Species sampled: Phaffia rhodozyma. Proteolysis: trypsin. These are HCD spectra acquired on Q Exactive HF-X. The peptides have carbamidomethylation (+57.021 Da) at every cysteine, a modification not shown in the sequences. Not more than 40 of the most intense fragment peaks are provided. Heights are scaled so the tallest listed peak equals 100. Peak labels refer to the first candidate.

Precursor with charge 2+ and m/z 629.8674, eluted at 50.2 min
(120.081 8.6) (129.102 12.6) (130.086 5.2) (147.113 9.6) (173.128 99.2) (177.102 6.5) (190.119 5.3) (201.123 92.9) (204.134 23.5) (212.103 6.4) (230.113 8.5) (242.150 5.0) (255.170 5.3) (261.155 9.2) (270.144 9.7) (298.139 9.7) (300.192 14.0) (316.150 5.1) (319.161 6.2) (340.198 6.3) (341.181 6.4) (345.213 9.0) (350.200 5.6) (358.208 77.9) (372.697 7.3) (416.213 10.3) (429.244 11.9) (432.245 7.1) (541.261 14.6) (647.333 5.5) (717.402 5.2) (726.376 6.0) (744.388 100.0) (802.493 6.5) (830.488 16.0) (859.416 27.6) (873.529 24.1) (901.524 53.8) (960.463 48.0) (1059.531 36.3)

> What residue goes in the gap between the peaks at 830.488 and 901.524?
The gap equals 71.036 and corresponds to alanine (A), which has a residue mass of 71.037.

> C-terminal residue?
Lysine, i.e. K.

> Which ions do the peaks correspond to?
147.113 -> y1 +K, 204.134 -> y2 +G, 261.155 -> y3 +G, 358.208 -> y4 +P, 429.244 -> y5 +A, 717.402 -> b6, 830.488 -> b7 +L, 901.524 -> b8 +A, 129.102 -> y1-H2O, 130.086 -> y1-NH3, 340.198 -> y4-H2O, 341.181 -> y4-NH3, 350.200 -> b6-H2O++, 802.493 -> a7, 873.529 -> a8, 212.103 -> PGG internal, 120.081 -> imm F

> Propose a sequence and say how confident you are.
- RFVNVTLAPGGK, 0.99
Likely co-fragmented peptide: SIVTDPSQLDGK [z=2] - 201.123 -> b2, 300.192 -> b3, 319.161 -> y3, 432.245 -> y4, 647.333 -> y6, 744.388 -> y7, 859.416 -> y8, 960.463 -> y9, 1059.531 -> y10